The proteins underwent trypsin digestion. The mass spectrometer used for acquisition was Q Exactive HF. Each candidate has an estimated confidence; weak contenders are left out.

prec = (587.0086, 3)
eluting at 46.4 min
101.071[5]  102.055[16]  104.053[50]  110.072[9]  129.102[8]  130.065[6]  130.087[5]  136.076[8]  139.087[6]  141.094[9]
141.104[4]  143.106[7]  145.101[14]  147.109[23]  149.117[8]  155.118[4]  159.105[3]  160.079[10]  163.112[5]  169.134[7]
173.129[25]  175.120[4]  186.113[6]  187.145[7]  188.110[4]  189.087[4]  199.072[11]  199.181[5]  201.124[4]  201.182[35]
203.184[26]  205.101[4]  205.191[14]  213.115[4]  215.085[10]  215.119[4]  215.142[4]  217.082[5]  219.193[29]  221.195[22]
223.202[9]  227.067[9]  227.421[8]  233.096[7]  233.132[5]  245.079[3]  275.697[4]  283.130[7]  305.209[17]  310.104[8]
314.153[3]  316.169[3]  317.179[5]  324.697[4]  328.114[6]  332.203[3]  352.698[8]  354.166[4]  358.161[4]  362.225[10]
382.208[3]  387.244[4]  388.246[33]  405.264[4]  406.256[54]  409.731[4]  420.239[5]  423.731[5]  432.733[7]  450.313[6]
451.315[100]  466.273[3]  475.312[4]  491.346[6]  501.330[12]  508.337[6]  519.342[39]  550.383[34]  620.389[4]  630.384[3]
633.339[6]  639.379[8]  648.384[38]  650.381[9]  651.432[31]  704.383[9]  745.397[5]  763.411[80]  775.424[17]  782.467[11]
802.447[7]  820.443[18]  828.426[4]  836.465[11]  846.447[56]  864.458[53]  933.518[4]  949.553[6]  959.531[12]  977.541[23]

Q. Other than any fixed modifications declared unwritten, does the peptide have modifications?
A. Yes, record an iTRAQ 8-plex tag on the N-terminus and an iTRAQ 8-plex tag on K10.

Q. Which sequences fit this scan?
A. [+304.2054]-TIEDTLMTVK[+304.2054]
Match confidence: almost certain

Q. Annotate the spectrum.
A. 451.315 = y1, 550.383 = y2, 275.697 = y2++, 651.432 = y3, 782.467 = y4, 406.256 = b1, 519.342 = b2, 648.384 = b3, 763.411 = b4, 864.458 = b5, 977.541 = b6, 501.330 = b2-H2O, 745.397 = b4-H2O, 846.447 = b5-H2O, 959.531 = b6-H2O, 491.346 = a2, 620.389 = a3, 836.465 = a5, 949.553 = a6, 173.129 = internal-TV-CO, 189.087 = internal-DT-CO, 199.072 = internal-DT-H2O, 201.124 = internal-TV, 205.101 = internal-MT-CO, 215.085 = internal-MT-H2O, 217.082 = internal-DT, 233.096 = internal-MT, 358.161 = internal-IED, 102.055 = immonium E, 104.053 = immonium M, 305.209 = whole tag

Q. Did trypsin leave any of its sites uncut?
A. No missed cleavages.

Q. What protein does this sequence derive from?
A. ARF interacting protein 1 (ARFIP1, A0A8C2PJ84), residues 293 to 302.

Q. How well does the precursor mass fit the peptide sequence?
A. Theoretical m/z = 587.0092, thus error = -1.1 ppm.

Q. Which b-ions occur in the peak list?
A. b1, b2, b3, b4, b5 and b6.